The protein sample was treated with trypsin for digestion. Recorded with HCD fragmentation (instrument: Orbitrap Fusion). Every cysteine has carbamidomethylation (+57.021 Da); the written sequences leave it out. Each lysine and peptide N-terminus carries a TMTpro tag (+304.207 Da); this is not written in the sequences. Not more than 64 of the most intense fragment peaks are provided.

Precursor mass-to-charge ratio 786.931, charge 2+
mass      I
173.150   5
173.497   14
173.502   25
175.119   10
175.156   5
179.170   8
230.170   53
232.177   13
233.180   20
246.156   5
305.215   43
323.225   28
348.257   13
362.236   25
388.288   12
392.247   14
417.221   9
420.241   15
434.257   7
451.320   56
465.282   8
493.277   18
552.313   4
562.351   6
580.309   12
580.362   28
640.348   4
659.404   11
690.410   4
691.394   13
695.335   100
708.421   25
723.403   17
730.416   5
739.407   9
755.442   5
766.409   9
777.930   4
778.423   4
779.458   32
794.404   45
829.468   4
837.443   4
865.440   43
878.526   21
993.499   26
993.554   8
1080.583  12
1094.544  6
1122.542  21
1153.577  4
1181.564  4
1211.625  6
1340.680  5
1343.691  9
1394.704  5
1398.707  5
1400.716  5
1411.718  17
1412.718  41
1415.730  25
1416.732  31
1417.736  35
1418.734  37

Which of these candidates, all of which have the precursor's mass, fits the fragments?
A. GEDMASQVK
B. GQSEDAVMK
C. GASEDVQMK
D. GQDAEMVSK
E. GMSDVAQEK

Which one? E, GMSDVAQEK.

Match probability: 0.99
Fragment ions: b4 695.335, y1 451.320, b5 794.404, b6 865.440, intact tag 305.215, y4 779.458, y2 580.362, b7 993.499, b1 362.236, y3 708.421, y5 878.526, b8 1122.542, b2 493.277, y3-NH3 691.394, b3 580.309, y7 1080.583, a5 766.409, a2 465.282, y6 993.554, y2-H2O 562.351, a8 1094.544, y8 1211.625, precursor-NH3++ 778.423, a3 552.313, y3-H2O 690.410, a6 837.443, precursor-H2O++ 777.930